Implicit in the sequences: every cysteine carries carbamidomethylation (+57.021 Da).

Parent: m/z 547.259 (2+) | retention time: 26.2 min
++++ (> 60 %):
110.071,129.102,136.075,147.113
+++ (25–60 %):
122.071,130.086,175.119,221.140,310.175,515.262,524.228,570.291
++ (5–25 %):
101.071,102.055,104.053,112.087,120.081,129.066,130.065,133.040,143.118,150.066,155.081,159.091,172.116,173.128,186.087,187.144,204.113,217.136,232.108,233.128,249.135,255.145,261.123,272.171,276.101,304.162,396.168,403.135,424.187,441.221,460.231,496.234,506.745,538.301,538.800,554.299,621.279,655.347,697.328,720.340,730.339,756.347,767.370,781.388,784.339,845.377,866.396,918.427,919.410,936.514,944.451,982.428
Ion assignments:
147.113 → y1
310.175 → y2
570.291 → y4
396.168 → b3
524.228 → b4
621.279 → b5
784.339 → b6
129.102 → y1-H2O
130.086 → y1-NH3
496.234 → a4
756.347 → a6
424.187 → int(PYY)
101.071 → Q immonium
104.053 → M immonium
110.071 → H immonium
136.075 → Y immonium
Proposed sequence: [Formyl]-HVMQPYYK
Match probability: 0.75
Alternatives: anything else (0.25)
Measured neutral mass: 1092.503 Da

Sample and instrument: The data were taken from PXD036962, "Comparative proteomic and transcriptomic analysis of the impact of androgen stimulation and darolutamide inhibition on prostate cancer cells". Organism of origin: Homo sapiens. Experimental condition: strain: VCaP; material: prostate cancer cell line. Enzyme used for proteolysis: trypsin. Setup: Q Exactive Plus, HCD.